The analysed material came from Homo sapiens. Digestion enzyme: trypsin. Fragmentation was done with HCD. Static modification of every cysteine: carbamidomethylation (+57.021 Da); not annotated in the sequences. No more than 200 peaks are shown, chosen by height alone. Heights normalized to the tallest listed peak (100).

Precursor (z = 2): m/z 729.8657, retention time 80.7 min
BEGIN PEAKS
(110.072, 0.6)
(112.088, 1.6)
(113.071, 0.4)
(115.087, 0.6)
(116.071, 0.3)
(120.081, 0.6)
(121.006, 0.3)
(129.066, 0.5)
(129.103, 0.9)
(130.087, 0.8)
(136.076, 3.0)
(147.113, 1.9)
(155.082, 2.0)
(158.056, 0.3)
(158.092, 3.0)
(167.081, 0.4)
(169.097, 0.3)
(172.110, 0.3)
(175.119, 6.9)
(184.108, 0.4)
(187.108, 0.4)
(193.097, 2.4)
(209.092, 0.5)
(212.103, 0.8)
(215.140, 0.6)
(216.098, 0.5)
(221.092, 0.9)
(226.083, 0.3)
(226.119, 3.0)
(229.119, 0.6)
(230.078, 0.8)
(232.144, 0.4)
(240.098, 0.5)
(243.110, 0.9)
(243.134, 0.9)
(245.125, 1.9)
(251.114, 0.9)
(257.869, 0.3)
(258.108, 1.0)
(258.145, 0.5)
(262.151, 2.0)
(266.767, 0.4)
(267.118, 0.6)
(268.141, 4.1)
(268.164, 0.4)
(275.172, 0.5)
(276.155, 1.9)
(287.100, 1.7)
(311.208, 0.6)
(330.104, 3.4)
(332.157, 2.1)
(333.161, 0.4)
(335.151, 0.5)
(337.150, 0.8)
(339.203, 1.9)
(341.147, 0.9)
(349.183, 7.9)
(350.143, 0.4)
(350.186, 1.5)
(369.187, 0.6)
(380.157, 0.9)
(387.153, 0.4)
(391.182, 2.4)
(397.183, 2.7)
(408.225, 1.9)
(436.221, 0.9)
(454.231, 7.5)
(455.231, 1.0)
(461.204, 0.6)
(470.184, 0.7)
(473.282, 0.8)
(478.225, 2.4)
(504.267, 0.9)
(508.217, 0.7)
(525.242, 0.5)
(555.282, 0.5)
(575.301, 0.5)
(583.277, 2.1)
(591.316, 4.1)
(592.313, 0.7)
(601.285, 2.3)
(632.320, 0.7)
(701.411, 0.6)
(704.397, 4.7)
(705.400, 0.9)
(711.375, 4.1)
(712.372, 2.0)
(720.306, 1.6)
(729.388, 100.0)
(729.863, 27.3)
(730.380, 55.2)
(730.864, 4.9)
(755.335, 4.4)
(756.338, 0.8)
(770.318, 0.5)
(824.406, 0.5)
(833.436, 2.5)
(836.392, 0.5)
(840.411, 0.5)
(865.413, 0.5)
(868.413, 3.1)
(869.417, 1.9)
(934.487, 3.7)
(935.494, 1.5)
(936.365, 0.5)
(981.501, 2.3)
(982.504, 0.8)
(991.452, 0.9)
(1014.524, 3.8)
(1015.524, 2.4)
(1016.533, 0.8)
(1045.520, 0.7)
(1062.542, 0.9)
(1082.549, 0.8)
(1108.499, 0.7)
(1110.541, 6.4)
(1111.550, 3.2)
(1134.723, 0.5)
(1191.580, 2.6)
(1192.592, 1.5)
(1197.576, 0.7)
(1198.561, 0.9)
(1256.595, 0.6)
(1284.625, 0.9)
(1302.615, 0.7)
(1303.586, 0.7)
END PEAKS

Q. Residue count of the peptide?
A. The peptide is 12 residues long.

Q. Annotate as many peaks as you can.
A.
- imm(R-NH3), 112.088
- y1-NH3+, 158.092
- y1+, 175.119
- int EI-CO, 215.140
- int EQ-H2O, 240.098
- int EI, 243.134
- y2-NH3+, 245.125
- b2-NH3+, 251.114
- int EQ, 258.108
- y2+, 262.151
- b2+, 268.141
- y3-NH3+, 332.157
- y3-NH3+ iso1, 333.161
- y3+, 349.183
- y3+ iso1, 350.186
- a3+, 369.187
- b3-NH3+, 380.157
- b3+, 397.183
- y4-NH3+, 461.204
- y4+, 478.225
- b4-NH3+, 508.217
- b4+, 525.242
- y5+, 591.316
- y6+, 704.397
- y6+ iso1, 705.400
- precursor++, 729.863
- b6+, 755.335
- b6+ iso1, 756.338
- y7+, 833.436
- b7+, 868.413
- b7+ iso1, 869.417
- y8+, 934.487
- y8+ iso1, 935.494
- b8+, 981.501
- b8+ iso1, 982.504
- y9-NH3+, 1045.520
- y9+, 1062.542
- a9+, 1082.549
- b9+, 1110.541
- b9+ iso1, 1111.550
- y10+, 1191.580
- y10+ iso1, 1192.592
- b10+, 1197.576

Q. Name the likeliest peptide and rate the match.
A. (pyro)-QREQTEILESSR - confident

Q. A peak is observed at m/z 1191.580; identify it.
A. m/z 1191.580 represents y10+, namely the last 10 residues (EQTEILESSR), charge 1+.

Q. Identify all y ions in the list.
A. y1, y2, y3, y4, y5, y6, y7, y8, y9 and y10.

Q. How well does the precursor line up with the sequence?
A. Theory gives m/z 729.8628; the error is then +4.0 ppm.